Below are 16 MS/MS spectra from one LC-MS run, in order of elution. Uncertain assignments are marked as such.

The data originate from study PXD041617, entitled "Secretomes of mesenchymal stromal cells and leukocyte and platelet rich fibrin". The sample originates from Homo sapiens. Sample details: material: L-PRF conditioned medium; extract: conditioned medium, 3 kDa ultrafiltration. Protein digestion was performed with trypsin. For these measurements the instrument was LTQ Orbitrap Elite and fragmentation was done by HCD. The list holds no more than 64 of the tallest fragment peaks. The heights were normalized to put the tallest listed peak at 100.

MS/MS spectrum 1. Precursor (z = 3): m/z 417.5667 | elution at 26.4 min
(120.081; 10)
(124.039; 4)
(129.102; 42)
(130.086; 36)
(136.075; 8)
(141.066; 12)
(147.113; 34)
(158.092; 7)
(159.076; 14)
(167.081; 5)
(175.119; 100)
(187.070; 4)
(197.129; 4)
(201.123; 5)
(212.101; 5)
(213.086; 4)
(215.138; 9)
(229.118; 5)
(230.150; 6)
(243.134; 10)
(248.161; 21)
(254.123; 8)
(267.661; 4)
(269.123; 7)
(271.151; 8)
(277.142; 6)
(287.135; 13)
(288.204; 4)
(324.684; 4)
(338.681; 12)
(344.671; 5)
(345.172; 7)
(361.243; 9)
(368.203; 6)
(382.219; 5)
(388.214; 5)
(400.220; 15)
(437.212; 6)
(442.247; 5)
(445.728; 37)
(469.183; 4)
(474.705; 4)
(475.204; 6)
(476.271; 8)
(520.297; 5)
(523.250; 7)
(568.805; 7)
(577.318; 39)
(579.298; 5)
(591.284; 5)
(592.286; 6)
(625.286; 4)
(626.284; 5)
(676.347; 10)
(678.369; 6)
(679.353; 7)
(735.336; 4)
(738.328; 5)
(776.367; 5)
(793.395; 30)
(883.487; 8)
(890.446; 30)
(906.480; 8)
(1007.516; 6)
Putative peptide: PNRPPNVDLTK
Probability: 99%
Calculated monoisotopic mass: 1249.6779 Da | Intensity explained: 46% | Bond coverage: 8 of 10 | Neutral mass: 1249.678 Da | Stretches of unproven order: P4-N6
Labelled peaks: 129.102: y1-H2O | 577.318: y10(2+) | 445.728: b8(2+) | 130.086: y1-NH3 | 147.113: y1 | 890.446: b8 | 248.161: y2 | 338.681: b6(2+) | 676.347: b6 | 361.243: y3 | 476.271: y4 | 883.487: y8 | 523.250: internal PPNVD | 568.805: y10-NH3(2+) | 230.150: y2-H2O | 368.203: b3 | 437.212: b8-NH3(2+) | 520.297: y9(2+) | 212.101: b2 | 388.214: b7(2+) | 442.247: y8(2+)

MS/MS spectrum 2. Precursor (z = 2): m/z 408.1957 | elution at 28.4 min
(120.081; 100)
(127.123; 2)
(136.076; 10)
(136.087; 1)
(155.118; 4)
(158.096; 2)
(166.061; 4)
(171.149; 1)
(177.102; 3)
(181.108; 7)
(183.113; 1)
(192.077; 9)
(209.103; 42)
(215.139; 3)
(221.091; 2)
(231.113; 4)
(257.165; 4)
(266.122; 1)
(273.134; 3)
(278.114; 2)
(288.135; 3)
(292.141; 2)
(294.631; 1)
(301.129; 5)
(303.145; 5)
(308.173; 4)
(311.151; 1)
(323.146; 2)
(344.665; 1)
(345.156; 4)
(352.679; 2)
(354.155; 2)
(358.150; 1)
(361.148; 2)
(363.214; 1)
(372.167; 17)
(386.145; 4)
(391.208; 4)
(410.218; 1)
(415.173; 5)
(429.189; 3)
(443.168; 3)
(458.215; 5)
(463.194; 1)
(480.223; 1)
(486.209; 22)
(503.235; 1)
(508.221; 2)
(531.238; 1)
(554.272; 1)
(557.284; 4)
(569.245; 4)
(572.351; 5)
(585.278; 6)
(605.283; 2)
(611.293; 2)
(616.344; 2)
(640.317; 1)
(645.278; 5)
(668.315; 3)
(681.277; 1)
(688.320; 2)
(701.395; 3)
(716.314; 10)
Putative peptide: no reliable match
Neutral mass: 814.377 Da

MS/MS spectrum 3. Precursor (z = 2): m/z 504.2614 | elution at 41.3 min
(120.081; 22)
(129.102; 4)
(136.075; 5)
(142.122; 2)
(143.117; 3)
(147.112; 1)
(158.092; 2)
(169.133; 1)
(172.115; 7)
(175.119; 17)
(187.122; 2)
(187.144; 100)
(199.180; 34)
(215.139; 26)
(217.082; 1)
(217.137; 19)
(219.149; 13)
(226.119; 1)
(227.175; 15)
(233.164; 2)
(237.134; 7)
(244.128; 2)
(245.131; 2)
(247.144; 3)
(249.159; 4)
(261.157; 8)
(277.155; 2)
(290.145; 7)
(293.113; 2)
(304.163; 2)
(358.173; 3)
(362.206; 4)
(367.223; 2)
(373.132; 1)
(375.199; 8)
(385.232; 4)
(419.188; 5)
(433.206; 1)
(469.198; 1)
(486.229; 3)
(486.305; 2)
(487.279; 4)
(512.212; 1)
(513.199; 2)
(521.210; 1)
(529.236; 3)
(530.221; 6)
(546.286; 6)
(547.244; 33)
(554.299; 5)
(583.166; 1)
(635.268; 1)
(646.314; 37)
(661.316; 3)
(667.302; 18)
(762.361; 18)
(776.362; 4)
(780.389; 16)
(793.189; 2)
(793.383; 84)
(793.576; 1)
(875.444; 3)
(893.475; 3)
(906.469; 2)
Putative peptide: TLFVQEDR
Probability: 99%
Calculated monoisotopic mass: 1006.5084 Da | Intensity explained: 62% | Bond coverage: 7 of 7 | Neutral mass: 1006.508 Da | Stretches of unproven order: none
Labelled peaks: 187.144: a2 | 793.383: y6 | 646.314: y5 | 547.244: y4 | 215.139: b2 | 120.081: immonium F | 175.119: y1 | 219.149: internal FV-CO | 375.199: internal FVQ | 290.145: y2 | 530.221: y4-NH3 | 419.188: y3 | 776.362: y6-NH3 | 362.206: b3 | 529.236: y4-H2O | 247.144: internal FV | 158.092: y1-NH3 | 906.469: y7 | 373.132: internal QED

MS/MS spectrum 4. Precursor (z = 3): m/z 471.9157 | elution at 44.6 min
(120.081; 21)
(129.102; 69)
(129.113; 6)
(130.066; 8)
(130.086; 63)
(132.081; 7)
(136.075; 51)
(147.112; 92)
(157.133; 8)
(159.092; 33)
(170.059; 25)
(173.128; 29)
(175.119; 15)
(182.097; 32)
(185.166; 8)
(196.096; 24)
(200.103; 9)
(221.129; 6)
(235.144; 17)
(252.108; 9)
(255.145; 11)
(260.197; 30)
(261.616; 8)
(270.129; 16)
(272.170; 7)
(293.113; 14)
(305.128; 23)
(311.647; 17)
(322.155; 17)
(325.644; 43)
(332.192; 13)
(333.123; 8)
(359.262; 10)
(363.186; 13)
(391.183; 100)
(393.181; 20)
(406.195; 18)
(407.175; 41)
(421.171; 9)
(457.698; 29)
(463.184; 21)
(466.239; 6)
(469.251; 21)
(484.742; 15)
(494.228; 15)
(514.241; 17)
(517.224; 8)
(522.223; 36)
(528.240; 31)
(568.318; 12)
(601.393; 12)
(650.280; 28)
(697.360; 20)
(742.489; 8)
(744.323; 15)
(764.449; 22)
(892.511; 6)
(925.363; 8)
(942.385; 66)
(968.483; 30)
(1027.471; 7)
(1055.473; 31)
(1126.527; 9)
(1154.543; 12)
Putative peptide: RN(-17.03)HMQYEIVIK
Probability: 70%
Neutral mass: 1412.725 Da
Labelled peaks: 391.183: b3 | 147.112: y1 | 129.102: y1-H2O | 942.385: b7 | 130.086: y1-NH3 | 136.075: immonium Y | 325.644: b5(2+) | 407.175: b6(2+) | 522.223: b4 | 528.240: b8(2+) | 1055.473: b8 | 260.197: y2 | 650.280: b5 | 196.096: b3(2+) | 764.449: y6 | 463.184: b7-NH3(2+) | 406.195: internal YEI | 494.228: a4 | 293.113: internal YE | 363.186: a3 | 1154.543: b9 | 601.393: y5 | 359.262: y3 | 421.171: internal QYE | 925.363: b7-NH3 | 261.616: b4(2+) | 1027.471: a8 | 466.239: precursor-NH3(3+) | 129.113: a1 | 892.511: y7

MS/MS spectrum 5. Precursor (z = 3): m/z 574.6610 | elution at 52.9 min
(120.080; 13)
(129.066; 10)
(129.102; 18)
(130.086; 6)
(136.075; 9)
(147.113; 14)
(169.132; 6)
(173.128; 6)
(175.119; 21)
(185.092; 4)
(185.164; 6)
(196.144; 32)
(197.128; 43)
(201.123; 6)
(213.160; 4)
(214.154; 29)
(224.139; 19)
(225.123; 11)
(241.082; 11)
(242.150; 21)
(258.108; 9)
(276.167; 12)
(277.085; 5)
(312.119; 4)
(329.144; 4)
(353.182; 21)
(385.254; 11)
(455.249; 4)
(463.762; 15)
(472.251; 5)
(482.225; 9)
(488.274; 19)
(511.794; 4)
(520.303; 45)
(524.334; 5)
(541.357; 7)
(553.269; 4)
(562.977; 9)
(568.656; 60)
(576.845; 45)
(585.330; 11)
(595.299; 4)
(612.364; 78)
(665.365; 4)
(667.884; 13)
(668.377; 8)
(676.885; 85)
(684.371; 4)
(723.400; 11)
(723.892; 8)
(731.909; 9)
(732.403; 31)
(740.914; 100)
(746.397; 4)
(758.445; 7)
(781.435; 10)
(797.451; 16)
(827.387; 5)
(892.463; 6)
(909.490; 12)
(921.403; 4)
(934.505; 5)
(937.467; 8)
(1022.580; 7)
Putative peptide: QLQEALLQQERPIR
Probability: 99%
Calculated monoisotopic mass: 1720.9584 Da | Intensity explained: 69% | Bond coverage: 10 of 13 | Neutral mass: 1720.961 Da | Stretches of unproven order: Q8-E10, P12-I13
Labelled peaks: 740.914: y12(2+) | 676.885: y11(2+) | 612.364: y10(2+) | 568.656: precursor-H2O(3+) | 520.303: y8(2+) | 576.845: y9(2+) | 732.403: y12-NH3(2+) | 214.154: a2 | 242.150: b2 | 353.182: b3-NH3 | 175.119: y1 | 224.139: b2-H2O | 797.451: y13(2+) | 463.762: y7(2+) | 667.884: y11-H2O(2+) | 909.490: y7-NH3 | 225.123: b2-NH3 | 385.254: y3 | 781.435: y6-NH3 | 482.225: b4-NH3 | 731.909: y12-H2O(2+) | 258.108: internal QE | 668.377: y11-NH3(2+) | 1022.580: y8-NH3 | 541.357: y4 | 524.334: y4-NH3 | 511.794: y8-NH3(2+) | 329.144: internal QEA | 665.365: b6-H2O | 455.249: y7-NH3(2+)

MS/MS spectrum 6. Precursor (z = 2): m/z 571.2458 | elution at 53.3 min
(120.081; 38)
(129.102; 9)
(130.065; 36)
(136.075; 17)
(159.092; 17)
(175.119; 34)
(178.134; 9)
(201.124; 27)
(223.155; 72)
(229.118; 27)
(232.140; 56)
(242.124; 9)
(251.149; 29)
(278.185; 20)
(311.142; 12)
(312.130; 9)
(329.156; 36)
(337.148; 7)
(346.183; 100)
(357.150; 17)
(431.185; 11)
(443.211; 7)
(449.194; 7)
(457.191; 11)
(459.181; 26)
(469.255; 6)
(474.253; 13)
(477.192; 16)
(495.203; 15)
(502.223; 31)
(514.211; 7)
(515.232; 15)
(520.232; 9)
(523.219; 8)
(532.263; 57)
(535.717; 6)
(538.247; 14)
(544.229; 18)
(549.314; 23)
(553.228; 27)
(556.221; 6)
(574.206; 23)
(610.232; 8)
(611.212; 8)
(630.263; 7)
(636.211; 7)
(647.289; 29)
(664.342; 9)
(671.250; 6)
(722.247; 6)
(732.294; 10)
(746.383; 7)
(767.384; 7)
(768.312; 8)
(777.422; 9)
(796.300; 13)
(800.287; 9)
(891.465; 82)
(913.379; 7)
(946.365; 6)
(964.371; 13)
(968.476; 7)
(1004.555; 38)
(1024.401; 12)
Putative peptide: VELEDWNGR, carrying an aluminium ion in place of three protons (+23.958 Da) at an undetermined site
Probability: 90%
Neutral mass: 1140.477 Da
Labelled peaks: 346.183: y3 | 532.263: y4 | 232.140: y2 | 329.156: y3-NH3 | 175.119: y1 | 647.289: y5 | 229.118: b2 | 201.124: a2 | 159.092: immonium W | 477.192: b4-H2O | 495.203: b4 | 515.232: y4-NH3 | 1024.401: y8-H2O | 457.191: y7(2+) | 800.287: y6 | 610.232: b5 | 913.379: y7 | 630.263: y5-NH3

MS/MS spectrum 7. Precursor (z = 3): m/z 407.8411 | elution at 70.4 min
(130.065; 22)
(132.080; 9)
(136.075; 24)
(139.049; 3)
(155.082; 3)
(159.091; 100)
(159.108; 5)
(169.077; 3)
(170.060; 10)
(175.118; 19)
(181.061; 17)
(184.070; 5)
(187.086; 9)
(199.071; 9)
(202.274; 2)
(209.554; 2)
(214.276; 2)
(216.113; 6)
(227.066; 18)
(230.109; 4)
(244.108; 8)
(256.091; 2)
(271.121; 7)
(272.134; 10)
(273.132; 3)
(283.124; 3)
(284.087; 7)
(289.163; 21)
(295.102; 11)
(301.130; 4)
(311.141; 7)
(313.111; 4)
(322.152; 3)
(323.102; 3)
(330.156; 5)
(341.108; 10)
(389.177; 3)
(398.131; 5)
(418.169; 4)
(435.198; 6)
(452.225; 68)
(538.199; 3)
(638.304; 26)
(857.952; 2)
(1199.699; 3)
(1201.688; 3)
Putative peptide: (-18.01)-EDGGGWWYNR
Probability: 65%
Neutral mass: 1220.501 Da
Labelled peaks: 159.091: immonium W | 452.225: y3 | 638.304: y4 | 136.075: immonium Y | 289.163: y2 | 175.118: y1 | 227.066: b2 | 341.108: b4 | 272.134: y2-NH3 | 199.071: a2 | 244.108: internal GW | 311.141: y4-NH3(2+) | 284.087: b3 | 435.198: y3-NH3 | 216.113: internal GW-CO | 398.131: b5 | 313.111: a4 | 301.130: internal GGW | 323.102: b4-H2O | 256.091: a3

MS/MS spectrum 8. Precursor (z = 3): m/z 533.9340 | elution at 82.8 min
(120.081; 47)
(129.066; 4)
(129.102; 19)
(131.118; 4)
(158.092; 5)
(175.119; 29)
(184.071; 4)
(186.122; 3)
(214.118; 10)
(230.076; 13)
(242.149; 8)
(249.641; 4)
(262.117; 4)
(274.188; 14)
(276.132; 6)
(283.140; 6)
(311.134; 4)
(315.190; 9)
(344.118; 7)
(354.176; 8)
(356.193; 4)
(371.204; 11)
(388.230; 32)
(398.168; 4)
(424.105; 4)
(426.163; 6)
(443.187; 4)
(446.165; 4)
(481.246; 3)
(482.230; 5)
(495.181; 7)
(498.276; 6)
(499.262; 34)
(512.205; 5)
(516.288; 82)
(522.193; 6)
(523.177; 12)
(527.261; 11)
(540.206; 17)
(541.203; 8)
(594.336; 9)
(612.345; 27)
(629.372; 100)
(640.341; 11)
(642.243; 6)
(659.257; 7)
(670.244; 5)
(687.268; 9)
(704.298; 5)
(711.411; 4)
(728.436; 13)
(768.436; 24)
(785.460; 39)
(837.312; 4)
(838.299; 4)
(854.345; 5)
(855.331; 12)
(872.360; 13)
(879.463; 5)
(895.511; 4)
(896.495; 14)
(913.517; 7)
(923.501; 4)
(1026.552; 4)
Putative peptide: GGVNDN(-17.03)FQGVLQNVR
Probability: 50%
Other candidates: GGVN(-17.03)DNFQGVLQNVR (confidence 25%)
Neutral mass: 1598.780 Da
Labelled peaks under the best match: 629.372: y5 | 516.288: y4 | 120.081: immonium F | 785.460: y7 | 499.262: y4-NH3 | 388.230: y3 | 175.119: y1 | 612.345: y5-NH3 | 768.436: y7-NH3 | 540.206: b6 | 896.495: y8-NH3 | 274.188: y2 | 872.360: b9 | 230.076: internal ND | 728.436: y6 | 855.331: b9-NH3 | 523.177: b6-NH3 | 371.204: y3-NH3 | 214.118: b3 | 687.268: b7 | 315.190: y5(2+) | 242.149: internal LQ | 913.517: y8 | 426.163: b5-NH3 | 498.276: y4-H2O | 276.132: internal FQ | 522.193: b6-H2O | 670.244: b7-NH3 | 158.092: y1-NH3 | 854.345: b9-H2O | 512.205: a6 | 311.134: b4-NH3 | 443.187: b5 | 356.193: internal LQN | 711.411: y6-NH3 | 186.122: a3

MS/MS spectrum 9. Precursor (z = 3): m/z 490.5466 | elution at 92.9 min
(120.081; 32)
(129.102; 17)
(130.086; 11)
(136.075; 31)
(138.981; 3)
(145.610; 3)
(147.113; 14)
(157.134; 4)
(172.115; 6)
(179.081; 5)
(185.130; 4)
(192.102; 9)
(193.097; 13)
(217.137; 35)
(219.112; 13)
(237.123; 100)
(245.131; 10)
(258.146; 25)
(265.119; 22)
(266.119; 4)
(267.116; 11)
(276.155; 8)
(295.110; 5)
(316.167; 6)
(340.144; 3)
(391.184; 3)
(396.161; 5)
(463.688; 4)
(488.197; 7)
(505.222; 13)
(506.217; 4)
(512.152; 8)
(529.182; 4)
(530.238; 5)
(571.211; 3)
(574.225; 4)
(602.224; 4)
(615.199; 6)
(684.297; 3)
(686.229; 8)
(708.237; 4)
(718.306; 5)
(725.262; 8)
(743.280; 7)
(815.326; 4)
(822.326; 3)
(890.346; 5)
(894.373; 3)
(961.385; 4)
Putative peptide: TYMLAFDVNDEK plus an aluminium ion in place of three protons (+23.958 Da), site not determined
Probability: 90%
Neutral mass: 1468.618 Da
Labelled peaks: 237.123: a2 | 217.137: internal ML-CO | 120.081: immonium F | 136.075: immonium Y | 258.146: y2-H2O | 265.119: b2 | 129.102: y1-H2O | 147.113: y1 | 505.222: y4 | 219.112: internal AF | 130.086: y1-NH3 | 267.116: internal YM-CO | 245.131: internal ML | 276.155: y2 | 725.262: y6-H2O | 743.280: y6 | 488.197: y4-NH3 | 316.167: internal MLA | 295.110: internal YM | 890.346: y7 | 396.161: b3 | 157.134: internal LA-CO | 961.385: y8 | 185.130: internal LA | 391.184: y3

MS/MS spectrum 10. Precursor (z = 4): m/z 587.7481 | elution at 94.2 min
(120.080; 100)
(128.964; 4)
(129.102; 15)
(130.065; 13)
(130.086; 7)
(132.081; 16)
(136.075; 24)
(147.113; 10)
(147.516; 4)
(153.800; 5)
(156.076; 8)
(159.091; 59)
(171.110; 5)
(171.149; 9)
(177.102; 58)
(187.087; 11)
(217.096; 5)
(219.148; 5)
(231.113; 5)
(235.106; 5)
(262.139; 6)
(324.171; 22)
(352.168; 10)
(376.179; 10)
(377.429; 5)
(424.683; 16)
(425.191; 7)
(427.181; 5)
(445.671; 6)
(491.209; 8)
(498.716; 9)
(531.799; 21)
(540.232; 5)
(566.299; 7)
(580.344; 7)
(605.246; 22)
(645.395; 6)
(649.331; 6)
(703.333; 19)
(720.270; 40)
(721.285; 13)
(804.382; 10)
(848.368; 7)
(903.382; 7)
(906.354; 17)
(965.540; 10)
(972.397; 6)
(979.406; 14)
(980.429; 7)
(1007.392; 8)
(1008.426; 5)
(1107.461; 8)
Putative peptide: (+57.02)-FFTSHNGMQFSTWDNDNDK
Probability: 60%
Other candidates: FFTSH(+57.02)NGMQFSTWDNDNDK (confidence 5%)
Neutral mass: 2346.963 Da
Labelled peaks under the best match: 120.080: immonium F | 159.091: immonium W | 177.102: a1 | 720.270: y6 | 324.171: a2 | 605.246: y5 | 906.354: y7 | 424.683: b7(2+) | 129.102: y1-H2O | 979.406: b8 | 352.168: b2 | 147.113: y1 | 376.179: y3 | 1107.461: b9 | 491.209: y4 | 1007.392: y8 | 848.368: b7 | 130.086: y1-NH3 | 262.139: y2 | 540.232: b4 | 217.096: internal FS-H2O | 235.106: internal FS

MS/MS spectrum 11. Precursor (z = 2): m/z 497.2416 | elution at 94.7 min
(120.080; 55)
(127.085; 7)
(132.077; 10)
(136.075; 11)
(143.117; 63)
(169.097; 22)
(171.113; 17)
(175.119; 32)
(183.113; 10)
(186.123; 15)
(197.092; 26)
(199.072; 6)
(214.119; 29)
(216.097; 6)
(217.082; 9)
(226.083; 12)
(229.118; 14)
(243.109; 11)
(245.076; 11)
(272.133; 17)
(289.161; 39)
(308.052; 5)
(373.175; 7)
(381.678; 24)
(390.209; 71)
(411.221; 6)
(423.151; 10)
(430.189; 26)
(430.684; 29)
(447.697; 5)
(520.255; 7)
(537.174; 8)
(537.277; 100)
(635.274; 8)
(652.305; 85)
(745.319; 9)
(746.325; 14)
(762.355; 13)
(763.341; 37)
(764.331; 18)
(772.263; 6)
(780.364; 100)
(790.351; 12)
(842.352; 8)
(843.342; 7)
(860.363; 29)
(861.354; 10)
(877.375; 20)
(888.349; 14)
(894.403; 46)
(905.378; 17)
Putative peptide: VNQDFTNR
Probability: 99%
Calculated monoisotopic mass: 992.4676 Da | Intensity explained: 63% | Bond coverage: 7 of 7 | Neutral mass: 992.469 Da | Stretches of unproven order: none
Labelled peaks: 780.364: y6 | 537.277: y4 | 652.305: y5 | 390.209: y3 | 120.080: immonium F | 894.403: y7 | 289.161: y2 | 763.341: y6-NH3 | 175.119: y1 | 214.119: b2 | 197.092: b2-NH3 | 381.678: y6-H2O(2+) | 877.375: y7-NH3 | 272.133: y2-NH3 | 186.123: a2 | 762.355: y6-H2O | 243.109: internal NQ | 635.274: y5-NH3 | 520.255: y4-NH3 | 216.097: internal TN

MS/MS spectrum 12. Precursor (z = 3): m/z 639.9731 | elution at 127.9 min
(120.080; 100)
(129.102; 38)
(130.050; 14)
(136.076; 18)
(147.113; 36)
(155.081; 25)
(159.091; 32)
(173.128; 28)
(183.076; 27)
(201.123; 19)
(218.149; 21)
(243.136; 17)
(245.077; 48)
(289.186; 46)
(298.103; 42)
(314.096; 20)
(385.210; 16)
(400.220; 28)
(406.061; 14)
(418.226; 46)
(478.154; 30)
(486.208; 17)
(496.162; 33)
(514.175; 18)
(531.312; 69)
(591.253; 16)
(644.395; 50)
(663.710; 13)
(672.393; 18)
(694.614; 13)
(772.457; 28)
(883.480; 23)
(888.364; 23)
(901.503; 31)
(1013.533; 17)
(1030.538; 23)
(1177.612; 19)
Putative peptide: (-18.01)-EADESLNFEEQILEAAK
Probability: 75%
Neutral mass: 1916.897 Da
Labelled peaks: 120.080: immonium F | 531.312: y5 | 644.395: y6 | 245.077: internal DE | 289.186: y3 | 418.226: y4 | 298.103: b3 | 129.102: y1-H2O | 147.113: y1 | 496.162: b5-H2O | 901.503: y8 | 772.457: y7 | 400.220: y4-H2O | 183.076: b2 | 155.081: a2 | 883.480: y8-H2O | 888.364: b8 | 1030.538: y9 | 218.149: y2 | 1177.612: y10 | 201.123: y2-NH3 | 514.175: b5 | 243.136: internal LE | 385.210: internal LEAA

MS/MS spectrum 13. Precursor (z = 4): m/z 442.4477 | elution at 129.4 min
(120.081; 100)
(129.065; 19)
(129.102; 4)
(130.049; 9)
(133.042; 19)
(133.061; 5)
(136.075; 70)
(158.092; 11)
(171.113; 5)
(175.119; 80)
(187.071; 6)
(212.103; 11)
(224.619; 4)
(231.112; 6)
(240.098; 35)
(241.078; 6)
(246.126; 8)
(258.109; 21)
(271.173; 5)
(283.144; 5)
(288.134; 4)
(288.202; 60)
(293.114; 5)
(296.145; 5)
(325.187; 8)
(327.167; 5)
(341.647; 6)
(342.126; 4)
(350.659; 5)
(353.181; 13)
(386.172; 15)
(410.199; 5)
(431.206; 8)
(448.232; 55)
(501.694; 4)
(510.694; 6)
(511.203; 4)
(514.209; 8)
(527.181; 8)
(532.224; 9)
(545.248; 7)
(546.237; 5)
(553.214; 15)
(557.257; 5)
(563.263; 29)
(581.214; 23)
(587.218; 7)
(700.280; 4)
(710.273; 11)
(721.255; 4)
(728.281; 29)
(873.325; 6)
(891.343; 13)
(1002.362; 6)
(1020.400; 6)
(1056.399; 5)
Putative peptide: EQLGEFYEALDC(+57.02)LR with an aluminium ion in place of three protons (+23.958 Da); the site is not settled
Probability: 90%
Neutral mass: 1765.762 Da
Labelled peaks: 120.081: immonium F | 175.119: y1 | 136.075: immonium Y | 288.202: y2 | 448.232: y3 | 240.098: b2-H2O | 563.263: y4 | 728.281: b6 | 581.214: b5 | 258.109: b2 | 133.042: immonium C(cam) | 353.181: b3-H2O | 891.343: b7 | 710.273: b6-H2O | 158.092: y1-NH3 | 431.206: y3-NH3 | 545.248: y4-H2O | 873.325: b7-H2O | 241.078: b2-NH3 | 1020.400: b8 | 546.237: y4-NH3 | 293.114: internal YE | 171.113: internal LG | 271.173: y2-NH3 | 410.199: b4-H2O | 224.619: y3(2+)

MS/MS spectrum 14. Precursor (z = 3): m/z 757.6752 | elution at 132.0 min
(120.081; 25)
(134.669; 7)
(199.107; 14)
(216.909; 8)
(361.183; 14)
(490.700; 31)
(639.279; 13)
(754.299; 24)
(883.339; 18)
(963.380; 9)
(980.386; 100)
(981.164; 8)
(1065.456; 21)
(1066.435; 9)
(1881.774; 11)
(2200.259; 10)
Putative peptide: FVLQDMESDIIPEDYDE(+57.02)R
Probability: 40%
Neutral mass: 2270.004 Da
Labelled peaks: 980.386: y7 | 490.700: y7(2+) | 120.081: immonium F | 754.299: y5 | 1065.456: b9 | 883.339: y6 | 361.183: y2 | 639.279: y4 | 963.380: y7-NH3

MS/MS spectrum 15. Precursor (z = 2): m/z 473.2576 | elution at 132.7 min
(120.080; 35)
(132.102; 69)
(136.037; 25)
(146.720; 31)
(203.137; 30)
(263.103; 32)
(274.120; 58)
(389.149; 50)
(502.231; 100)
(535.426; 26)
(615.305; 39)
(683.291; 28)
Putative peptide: IC(+57.02)LDLQAL
Probability: 99%
Calculated monoisotopic mass: 944.5001 Da | Intensity explained: 66% | Bond coverage: 5 of 7 | Neutral mass: 944.501 Da | Stretches of unproven order: I1-C2, L3-D4
Labelled peaks: 502.231: b4 | 132.102: y1 | 274.120: b2 | 389.149: internal C(+57.02)LD | 615.305: b5 | 203.137: y2

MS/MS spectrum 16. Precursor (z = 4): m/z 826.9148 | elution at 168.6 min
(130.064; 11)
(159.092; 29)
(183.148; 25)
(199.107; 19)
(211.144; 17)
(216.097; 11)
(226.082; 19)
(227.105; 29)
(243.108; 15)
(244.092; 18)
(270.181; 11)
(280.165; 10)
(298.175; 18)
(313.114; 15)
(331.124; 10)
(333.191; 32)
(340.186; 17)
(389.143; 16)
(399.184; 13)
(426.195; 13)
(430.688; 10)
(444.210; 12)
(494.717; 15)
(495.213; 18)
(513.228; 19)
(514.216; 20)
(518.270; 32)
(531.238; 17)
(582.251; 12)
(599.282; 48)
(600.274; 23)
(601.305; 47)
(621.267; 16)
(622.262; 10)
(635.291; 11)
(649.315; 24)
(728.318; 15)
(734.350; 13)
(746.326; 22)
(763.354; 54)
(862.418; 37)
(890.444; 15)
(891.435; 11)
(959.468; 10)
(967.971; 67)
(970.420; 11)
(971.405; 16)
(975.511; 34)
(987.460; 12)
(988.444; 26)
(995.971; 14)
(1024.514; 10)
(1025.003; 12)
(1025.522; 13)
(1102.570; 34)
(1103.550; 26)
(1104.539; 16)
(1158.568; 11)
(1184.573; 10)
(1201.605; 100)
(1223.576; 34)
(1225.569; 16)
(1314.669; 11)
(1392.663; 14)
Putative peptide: QDSLSSQNQLGVLPLSWDIPELVNMGQWK and a sodium ion in place of a proton (+21.982 Da), position not fixed by the fragments
Probability: 90%
Neutral mass: 3303.630 Da
Labelled peaks: 1201.605: y10 | 967.971: y16(2+) | 763.354: y6 | 601.305: y10(2+) | 862.418: y7 | 975.511: y8 | 1102.570: y19(2+) | 518.270: y4 | 333.191: y2 | 159.092: immonium W | 988.444: b9 | 183.148: internal LP-CO | 649.315: y5 | 600.274: b6-H2O | 746.326: b7 | 514.216: b5-NH3 | 226.082: b2-H2O | 513.228: b5-H2O | 298.175: internal PLS | 244.092: b2 | 531.238: b5 | 211.144: internal LP | 340.186: internal IPE | 1104.539: y9 | 971.405: b9-NH3 | 621.267: internal PLSWD(+21.98) | 243.108: internal QN | 313.114: b3-H2O | 728.318: b7-H2O | 426.195: b4-H2O | 734.350: internal PLSWD(+21.98)I | 444.210: b4 | 970.420: b9-H2O | 216.097: a2 | 270.181: internal LGV | 1314.669: y11 | 1184.573: y10-NH3 | 280.165: internal PLS-H2O | 1024.514: y17(2+) | 331.124: b3 | 959.468: y16-NH3(2+)